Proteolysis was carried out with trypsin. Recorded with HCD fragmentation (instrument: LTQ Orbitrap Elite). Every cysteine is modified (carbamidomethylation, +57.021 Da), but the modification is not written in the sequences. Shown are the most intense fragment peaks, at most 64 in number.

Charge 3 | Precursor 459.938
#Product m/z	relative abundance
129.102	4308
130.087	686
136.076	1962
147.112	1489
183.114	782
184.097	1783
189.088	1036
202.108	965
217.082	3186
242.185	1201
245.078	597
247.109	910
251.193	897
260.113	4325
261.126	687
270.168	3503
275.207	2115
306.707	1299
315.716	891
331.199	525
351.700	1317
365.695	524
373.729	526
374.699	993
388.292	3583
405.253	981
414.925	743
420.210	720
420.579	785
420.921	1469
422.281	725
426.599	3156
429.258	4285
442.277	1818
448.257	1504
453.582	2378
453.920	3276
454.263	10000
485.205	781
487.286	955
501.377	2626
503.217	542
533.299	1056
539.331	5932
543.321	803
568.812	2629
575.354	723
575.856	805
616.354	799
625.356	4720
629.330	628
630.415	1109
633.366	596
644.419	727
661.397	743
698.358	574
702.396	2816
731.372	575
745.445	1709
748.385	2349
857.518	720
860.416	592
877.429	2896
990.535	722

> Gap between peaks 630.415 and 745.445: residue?
Here the gap is 115.030, a match for aspartate (D) with its residue mass of 115.027.

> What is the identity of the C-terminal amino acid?
K, that is, lysine.

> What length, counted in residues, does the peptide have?
Residue count: 10.

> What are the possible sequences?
{"KLYK(+100.02)DEIIKK": "very strong, 99%"}

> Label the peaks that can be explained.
{"y1-H2O+": 129.102, "y1-NH3+": 130.087, "immonium Y": 136.076, "y1+": 147.112, "int(DE-CO)": 217.082, "b2+": 242.185, "int(DE)": 245.078, "y4++": 251.193, "y2+": 275.207, "y5-H2O++": 306.707, "y5++": 315.716, "b5-H2O++": 365.695, "b5++": 374.699, "y3+": 388.292, "b3+": 405.253, "precursor-NH3+++": 454.263, "y7++": 487.286, "y4+": 501.377, "y8++": 568.812, "b9++": 616.354, "y9++": 625.356, "y5+": 630.415, "b4+": 633.366, "b5-NH3+": 731.372, "y6+": 745.445, "b5+": 748.385, "b6-NH3+": 860.416, "b6+": 877.429}

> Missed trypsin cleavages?
It contains 2, located after K1 and K9.

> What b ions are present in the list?
b2, b3, b4, b5, b6 and b9.

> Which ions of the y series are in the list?
y1, y2, y3, y4, y5, y6, y7, y8 and y9.